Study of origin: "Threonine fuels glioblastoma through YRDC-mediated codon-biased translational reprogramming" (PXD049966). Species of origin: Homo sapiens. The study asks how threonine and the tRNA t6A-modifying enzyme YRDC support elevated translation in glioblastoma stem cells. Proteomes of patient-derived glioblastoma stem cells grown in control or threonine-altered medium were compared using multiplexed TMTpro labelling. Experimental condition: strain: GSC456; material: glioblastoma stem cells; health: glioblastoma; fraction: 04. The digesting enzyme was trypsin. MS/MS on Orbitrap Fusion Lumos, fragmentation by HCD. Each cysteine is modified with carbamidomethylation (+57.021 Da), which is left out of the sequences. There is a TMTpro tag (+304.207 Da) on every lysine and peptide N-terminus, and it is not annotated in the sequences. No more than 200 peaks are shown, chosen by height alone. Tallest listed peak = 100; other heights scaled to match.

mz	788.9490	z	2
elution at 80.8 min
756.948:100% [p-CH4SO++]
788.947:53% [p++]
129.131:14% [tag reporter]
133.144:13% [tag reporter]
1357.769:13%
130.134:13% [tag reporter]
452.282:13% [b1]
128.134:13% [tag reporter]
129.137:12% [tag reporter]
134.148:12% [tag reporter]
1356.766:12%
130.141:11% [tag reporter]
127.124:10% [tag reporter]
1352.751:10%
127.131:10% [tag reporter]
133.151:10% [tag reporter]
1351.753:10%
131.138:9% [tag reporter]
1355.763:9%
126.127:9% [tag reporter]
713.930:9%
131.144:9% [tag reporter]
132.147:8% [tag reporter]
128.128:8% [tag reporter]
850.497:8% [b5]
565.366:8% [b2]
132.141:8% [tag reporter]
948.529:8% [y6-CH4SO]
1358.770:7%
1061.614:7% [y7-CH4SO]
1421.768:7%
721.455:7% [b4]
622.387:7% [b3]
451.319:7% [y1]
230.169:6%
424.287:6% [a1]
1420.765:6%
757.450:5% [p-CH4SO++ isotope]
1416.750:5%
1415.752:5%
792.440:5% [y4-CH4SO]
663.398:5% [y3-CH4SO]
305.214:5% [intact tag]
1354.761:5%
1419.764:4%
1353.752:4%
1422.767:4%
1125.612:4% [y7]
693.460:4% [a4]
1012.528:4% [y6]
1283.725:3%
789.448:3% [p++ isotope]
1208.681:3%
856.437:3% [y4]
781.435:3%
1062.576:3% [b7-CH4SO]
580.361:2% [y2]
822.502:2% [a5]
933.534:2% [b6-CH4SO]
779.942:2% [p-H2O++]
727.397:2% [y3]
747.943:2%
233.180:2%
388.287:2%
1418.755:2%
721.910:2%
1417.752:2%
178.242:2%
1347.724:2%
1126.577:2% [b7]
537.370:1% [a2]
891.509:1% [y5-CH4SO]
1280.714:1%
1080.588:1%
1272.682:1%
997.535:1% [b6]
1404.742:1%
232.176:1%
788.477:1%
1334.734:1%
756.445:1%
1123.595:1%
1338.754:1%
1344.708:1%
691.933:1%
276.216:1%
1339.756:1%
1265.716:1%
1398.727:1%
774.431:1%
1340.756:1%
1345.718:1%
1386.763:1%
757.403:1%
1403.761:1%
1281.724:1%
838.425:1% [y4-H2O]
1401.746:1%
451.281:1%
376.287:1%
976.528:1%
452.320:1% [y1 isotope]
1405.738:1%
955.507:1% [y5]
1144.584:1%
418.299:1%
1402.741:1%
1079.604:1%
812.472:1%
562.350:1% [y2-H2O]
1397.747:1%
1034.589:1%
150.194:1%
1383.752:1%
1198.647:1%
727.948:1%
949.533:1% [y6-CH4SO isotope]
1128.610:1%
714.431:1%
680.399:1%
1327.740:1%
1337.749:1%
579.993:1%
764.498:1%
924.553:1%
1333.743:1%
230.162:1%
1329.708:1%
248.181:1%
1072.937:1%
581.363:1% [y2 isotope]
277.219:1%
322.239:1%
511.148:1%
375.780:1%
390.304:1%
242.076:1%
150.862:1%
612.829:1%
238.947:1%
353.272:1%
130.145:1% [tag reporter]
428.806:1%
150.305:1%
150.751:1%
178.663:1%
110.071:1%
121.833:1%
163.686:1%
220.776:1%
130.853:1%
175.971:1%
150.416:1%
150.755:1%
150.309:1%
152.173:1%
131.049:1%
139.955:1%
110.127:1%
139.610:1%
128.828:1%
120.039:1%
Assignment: FLGVEM[Oxidation]EK (very high, 99%)
PTMs: oxidation on M6
Calculated monoisotopic mass: 1575.8828 Da
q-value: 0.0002
Species: Homo sapiens
Observed mass: 1575.883 Da
Order taken from the database: none